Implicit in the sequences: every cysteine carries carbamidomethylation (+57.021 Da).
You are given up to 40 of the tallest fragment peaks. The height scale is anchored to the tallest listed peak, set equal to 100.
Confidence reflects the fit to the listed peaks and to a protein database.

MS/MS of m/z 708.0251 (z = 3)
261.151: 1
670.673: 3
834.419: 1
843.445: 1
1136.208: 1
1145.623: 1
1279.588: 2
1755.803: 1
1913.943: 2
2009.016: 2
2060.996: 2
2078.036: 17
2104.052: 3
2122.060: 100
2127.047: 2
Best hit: LPGVELTQTSSKPGAAMQIR with a calcium ion in place of two protons (+37.947 Da); the site is not settled
Chance of being right: 40%
Could also be: other - 60%
Identified fragments:
y8+	843.445
y11+	1145.623
y16+	1755.803
y19+	2009.016
p+	2122.060

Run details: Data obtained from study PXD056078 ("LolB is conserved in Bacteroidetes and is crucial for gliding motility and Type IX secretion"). Biological source: Flavobacterium johnsoniae. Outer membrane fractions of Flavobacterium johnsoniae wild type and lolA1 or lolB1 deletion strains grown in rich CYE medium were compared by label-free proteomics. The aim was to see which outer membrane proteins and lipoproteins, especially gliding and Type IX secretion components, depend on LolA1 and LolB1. Enzyme used for proteolysis: trypsin. The mass spectrometer used for acquisition was timsTOF Pro.